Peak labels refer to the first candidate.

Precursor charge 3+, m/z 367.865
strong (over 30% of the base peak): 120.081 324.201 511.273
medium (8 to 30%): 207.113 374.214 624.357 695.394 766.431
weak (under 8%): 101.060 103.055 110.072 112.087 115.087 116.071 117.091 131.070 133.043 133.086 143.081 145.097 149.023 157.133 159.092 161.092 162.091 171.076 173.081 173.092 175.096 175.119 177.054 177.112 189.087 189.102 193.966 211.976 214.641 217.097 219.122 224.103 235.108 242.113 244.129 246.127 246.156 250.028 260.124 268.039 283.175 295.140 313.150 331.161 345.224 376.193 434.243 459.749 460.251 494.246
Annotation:
m/z 175.119: y1
m/z 246.156: y2
m/z 374.214: y3
m/z 511.273: y4
m/z 624.357: y5
m/z 695.394: y6
m/z 766.431: y7
m/z 434.243: y8^2+
m/z 235.108: b2
m/z 494.246: y4-NH3
m/z 217.097: b2-H2O
m/z 207.113: a2
m/z 115.087: int. AA-CO
m/z 143.081: int. AA
m/z 145.097: int. TA-CO
m/z 161.092: int. ST-CO
m/z 171.076: int. ST-H2O
m/z 173.092: int. TA
m/z 189.087: int. ST
m/z 242.113: int. STA-H2O
m/z 244.129: int. TAA
m/z 260.124: int. STA
m/z 331.161: int. STAA
m/z 110.072: Imm-H
m/z 112.087: Imm-R-NH3
m/z 120.081: Imm-F
Best match: FSTAALHQAR (prob. 99%)
Mods: none
Calculated monoisotopic mass: 1100.5727 Da
Explained intensity: 64%
Backbone bonds with an ion: 8 of 9
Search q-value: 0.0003
Protein: Slr1102 protein (slr1102, P72746)
Position in protein: 594-603
Measured neutral mass: 1100.573 Da
Residues whose order the peaks leave open: F1-S2

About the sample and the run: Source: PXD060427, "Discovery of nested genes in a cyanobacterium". The sample under study is from Synechocystis sp. PCC 6803. High-density culture, rhamnose induction 24 h, bead lysis, DDM solubilisation, anti-FLAG M2 co-IP, FLAG peptide elution; Lys-C/trypsin digestion, StageTip cleanup; EASY-nLC 1200 C18 36 min gradient, Q Exactive HF DDA top7 HCD. Sample conditions: strain: PCC 6803 wild type; material: cells; genotype: wild type carrying rhamnose-inducible FLAG-tagged protein plasmid; medium: CD medium, high-density cultivation; time: 24 h after rhamnose induction; extract: anti-FLAG co-immunoprecipitation eluate. The protease used was trypsin. The instrument used was Q Exactive HF. Note that fragments of known charge are reported as if singly charged.